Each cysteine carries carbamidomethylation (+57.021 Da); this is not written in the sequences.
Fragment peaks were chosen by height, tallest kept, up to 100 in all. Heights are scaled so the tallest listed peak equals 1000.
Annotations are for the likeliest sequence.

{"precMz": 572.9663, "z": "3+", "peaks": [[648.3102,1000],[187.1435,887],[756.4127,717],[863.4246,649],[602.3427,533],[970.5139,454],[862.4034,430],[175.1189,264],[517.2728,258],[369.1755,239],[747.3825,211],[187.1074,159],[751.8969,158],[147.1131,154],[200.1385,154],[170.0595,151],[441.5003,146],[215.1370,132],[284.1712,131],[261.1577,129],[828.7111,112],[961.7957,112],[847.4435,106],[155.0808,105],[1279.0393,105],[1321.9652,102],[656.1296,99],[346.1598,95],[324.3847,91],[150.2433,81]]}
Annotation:
- int. PG, 155.0808
- y1+, 175.1189
- int. PGVD, 369.1755
- y4+, 517.2728
- b5+, 602.3427
- y5+, 648.3102
- y6+, 747.3825
- b7+, 756.4127
- y7+, 862.4034
- b9+, 970.5139
Best hit: AFRNIPGVDVMNVER
Chance of being right: 99%
Not ruled out: none close
Elemental formula: C74H121N23O22S; Precursor mass error: -0.4 ppm; Cleavages seen: 7 of 14; From protein: Large ribosomal subunit protein uL4 (rpl-4, O02056); Taxon: Caenorhabditis elegans; Neutral mass: 1715.877 Da; Residues the ladder does not order: A1-I5, P6-G7, N12-E14

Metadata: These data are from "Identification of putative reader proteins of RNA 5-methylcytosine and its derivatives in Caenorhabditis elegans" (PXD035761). In terms of species, the sample is from Caenorhabditis elegans. The sample: material: whole worm lysate, RNA bait pulldown; time: gravid adult; medium: NGM plates with E. coli HB101. The proteins were cleaved with trypsin. Instrument for these spectra: Q Exactive. Charge deconvolution was applied to those fragments whose charge was readable.